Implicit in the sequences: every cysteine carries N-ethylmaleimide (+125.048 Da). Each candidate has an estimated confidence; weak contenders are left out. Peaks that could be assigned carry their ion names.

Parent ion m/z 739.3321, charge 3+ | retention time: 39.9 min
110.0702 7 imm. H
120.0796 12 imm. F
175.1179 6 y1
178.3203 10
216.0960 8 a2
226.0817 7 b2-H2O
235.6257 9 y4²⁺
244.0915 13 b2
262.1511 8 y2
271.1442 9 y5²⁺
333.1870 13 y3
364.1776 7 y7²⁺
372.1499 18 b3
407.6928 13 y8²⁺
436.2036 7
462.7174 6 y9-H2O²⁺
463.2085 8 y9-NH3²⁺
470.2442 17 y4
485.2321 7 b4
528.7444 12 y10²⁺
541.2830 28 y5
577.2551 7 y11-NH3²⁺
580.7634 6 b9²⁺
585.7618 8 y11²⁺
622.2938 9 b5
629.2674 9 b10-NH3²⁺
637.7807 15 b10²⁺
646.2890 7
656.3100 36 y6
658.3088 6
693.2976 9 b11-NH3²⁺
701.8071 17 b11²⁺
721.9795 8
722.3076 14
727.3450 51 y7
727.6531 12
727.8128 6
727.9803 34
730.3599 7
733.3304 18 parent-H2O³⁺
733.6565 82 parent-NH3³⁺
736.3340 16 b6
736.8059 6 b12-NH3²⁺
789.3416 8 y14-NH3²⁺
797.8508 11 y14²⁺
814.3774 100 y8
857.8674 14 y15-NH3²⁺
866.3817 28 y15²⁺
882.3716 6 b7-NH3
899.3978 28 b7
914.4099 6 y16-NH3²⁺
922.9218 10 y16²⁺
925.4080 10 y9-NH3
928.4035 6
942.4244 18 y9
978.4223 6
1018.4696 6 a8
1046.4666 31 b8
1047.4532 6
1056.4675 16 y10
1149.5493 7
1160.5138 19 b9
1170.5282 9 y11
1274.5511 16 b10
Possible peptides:
1) NEQLHNYFNNQSADAHASR, 0.99
Modifications: none | Calculated monoisotopic mass: 2214.9791 Da | Precursor mass error: -2.1 ppm | Share of listed intensity explained: 86% | Bond coverage: 17 of 18 | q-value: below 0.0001 | Source protein: FGENESH: predicted gene_16.117 protein (SEY1, A0A0K3CRV0) | Residues: 817-835 | Neutral mass: 2214.974 Da | Order taken from the database: N1-E2

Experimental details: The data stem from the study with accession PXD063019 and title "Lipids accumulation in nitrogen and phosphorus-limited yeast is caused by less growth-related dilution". Species in the dataset: Yarrowia lipolytica and Rhodotorula toruloides. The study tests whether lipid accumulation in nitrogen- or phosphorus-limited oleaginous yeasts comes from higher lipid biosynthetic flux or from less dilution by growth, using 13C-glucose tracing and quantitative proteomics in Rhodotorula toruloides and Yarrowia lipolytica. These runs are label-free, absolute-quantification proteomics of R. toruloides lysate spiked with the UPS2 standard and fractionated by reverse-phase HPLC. Sample details: strain: IFO0880; material: cells; method: label-free data-dependent acquisition, Orbitrap Fusion Lumos. Digestion protease: trypsin. Fragmentation mode: HCD.